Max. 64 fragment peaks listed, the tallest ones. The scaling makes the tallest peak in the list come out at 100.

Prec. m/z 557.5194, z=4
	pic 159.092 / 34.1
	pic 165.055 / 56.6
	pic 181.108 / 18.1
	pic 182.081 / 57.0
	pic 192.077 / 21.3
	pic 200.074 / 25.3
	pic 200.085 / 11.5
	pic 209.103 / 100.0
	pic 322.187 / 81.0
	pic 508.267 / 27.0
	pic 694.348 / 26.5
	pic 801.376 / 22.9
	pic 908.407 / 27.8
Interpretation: AHLWWPYLMHEHPAYLY 90%
PTMs: none
Calculated mass: 2226.0509 Da
Precursor error: -1.1 ppm
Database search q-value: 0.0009
Protein's organism: Rattus norvegicus
Cleavage: one end was not made by the enzyme
Labelled peaks: 159.09: imm. W, 181.11: a2, 182.08: y1, 209.10: b2, 322.19: b3, 508.27: b4, 694.35: b5, 801.38: b12 2+

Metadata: The sample was sourced from Rattus norvegicus. The sample: method: nanoLC-MS/MS, data-dependent acquisition, label-free. The protein sample was treated with trypsin for digestion.